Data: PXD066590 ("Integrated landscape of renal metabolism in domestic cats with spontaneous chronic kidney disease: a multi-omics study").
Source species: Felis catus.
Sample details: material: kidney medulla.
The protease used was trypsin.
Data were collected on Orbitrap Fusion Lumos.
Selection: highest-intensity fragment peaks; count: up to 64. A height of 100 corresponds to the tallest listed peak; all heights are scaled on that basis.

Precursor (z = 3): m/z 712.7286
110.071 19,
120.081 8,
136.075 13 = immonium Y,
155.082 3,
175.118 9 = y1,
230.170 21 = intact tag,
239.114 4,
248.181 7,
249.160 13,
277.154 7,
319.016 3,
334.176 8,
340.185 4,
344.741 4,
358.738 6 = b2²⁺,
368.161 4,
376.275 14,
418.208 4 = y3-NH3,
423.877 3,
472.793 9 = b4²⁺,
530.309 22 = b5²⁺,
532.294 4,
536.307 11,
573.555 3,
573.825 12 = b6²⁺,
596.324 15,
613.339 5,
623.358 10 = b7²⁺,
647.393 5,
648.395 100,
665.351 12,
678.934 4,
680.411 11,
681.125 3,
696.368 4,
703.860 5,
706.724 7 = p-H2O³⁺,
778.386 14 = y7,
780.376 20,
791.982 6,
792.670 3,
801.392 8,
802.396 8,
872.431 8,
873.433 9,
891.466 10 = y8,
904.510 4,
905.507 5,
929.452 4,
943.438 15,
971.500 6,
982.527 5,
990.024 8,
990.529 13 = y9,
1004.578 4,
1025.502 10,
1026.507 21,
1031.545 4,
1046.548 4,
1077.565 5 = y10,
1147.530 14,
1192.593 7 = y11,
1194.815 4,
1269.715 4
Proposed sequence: (+229.16)-K(+229.16)EIDDSVLGQTGPYR
Estimated confidence: near certain
Molecular formula: C88[13C]8H156N22[15N]2O30
Monoisotopic mass: 2135.1628 Da
Bond coverage: 7 of 14
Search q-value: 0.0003
Protein's organism: Felis catus
Precursor neutral mass: 2135.164 Da
Order not fixed by the main ion series: K1-E2, I3-D4, G9-Y14